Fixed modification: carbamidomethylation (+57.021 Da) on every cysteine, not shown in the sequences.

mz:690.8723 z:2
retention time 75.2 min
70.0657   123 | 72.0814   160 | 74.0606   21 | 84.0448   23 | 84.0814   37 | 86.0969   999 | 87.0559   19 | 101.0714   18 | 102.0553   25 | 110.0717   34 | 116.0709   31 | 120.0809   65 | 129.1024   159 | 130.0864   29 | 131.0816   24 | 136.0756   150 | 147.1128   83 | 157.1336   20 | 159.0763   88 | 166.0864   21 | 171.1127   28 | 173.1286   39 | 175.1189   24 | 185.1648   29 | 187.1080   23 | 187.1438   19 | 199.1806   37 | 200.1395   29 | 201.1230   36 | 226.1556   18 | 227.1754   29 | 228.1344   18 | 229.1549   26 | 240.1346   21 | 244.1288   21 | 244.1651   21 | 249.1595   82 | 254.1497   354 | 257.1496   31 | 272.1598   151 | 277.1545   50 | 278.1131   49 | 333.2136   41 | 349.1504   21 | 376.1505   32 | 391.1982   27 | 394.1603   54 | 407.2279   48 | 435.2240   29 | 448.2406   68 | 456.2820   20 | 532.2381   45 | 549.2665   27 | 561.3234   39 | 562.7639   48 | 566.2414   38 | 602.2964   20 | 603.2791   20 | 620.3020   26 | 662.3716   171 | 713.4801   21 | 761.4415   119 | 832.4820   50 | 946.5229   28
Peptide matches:
1. ASIYNAVTIDSVK [99%]
Modifications: none
Chemical formula: C61H101N15O21
Calculated mass: 1379.7296 Da
Precursor error: +0.3 ppm
Intensity explained: 80%
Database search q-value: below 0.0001
Source protein: phosphoserine transaminase (CNAG_05398, J9VZE5)
Position in protein: 387-399
Taxon: Cryptococcus neoformans
Peaks accounted for:
Imm-L/I 86.0969
b3-18 254.1497
y6 662.3716
Imm-V 72.0814
y1-18 129.1024
b3 272.1598
Imm-Y 136.0756
y7 761.4415
b2 159.0763
y1 147.1128
internal-IY-28 249.1595
y4 448.2406
internal-IY 277.1545
y8 832.4820
internal-YN 278.1131
a4 407.2279
b5-17 532.2381
y3 333.2136
y5 561.3234
internal-SI-28 173.1286
Imm-K-17 84.0814
internal-SI 201.1230
b4 435.2240
y1-17 130.0864
y9 946.5229
internal-AV 171.1127
b5 549.2665
internal-IYN 391.1982
y2-17 229.1549
b6 620.3020
a2 131.0816
internal-SV 187.1080
Imm-T 74.0606
a3 244.1651
internal-YNA 349.1504
b6-17 603.2791
b6-18 602.2964
Imm-N 87.0559

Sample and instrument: The sample analysed here came from Cryptococcus neoformans VNI. Conditions of this sample: strain: clinical isolate 2807 (VNI); material: cytoplasmic protein extract of yeast cells; medium: minimal medium. Proteolytic enzyme: trypsin. Spectra from Q Exactive HF.